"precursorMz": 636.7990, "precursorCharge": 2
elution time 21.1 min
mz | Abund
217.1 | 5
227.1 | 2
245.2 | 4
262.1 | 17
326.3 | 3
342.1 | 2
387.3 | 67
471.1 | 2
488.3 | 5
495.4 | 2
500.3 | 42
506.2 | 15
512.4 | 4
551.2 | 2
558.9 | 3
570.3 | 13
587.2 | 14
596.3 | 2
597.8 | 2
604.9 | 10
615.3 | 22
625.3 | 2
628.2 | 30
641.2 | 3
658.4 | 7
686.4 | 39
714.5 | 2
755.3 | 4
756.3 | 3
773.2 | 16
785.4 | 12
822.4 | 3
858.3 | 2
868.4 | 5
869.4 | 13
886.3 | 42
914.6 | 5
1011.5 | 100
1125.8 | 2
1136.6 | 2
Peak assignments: 387.3: y(3) | 500.3: y(4) | 615.3: y(5) | 686.4: y(6) | 785.4: y(7) | 914.6: y(8) | 1011.5: y(9) | 506.2: y(9)++ | 262.1: b(2) | 488.3: b(4) | 587.2: b(5) | 658.4: b(6) | 773.2: b(7) | 886.3: b(8) | 245.2: b(2)-NH3 | 342.1: b(3)-NH3 | 471.1: b(4)-NH3 | 570.3: b(5)-NH3 | 641.2: b(6)-NH3 | 755.3: b(7)-H2O | 868.4: b(8)-H2O | 869.4: b(8)-NH3 | 628.2: prec-H2O++
Proposed sequence: M[Oxidation]NPEVADIPDR [almost certain]
Mods: oxidation on M1 | Matched intensity: 91% | Cleavages seen: 7 of 10 | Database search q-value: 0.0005 | Species: Acetobacterium wieringae | Observed mass: 1271.583 Da | Stretches of unproven order: M1-N2, P9-R11

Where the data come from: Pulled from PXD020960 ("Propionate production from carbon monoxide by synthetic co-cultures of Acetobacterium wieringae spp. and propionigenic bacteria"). The study covers Acetobacterium wieringae and Anaerotignum neopropionicum DSM 3847. The digest was prepared with trypsin. Setup: LTQ Orbitrap, CID. Fragment masses are of low resolution, good to about 0.5 m/z.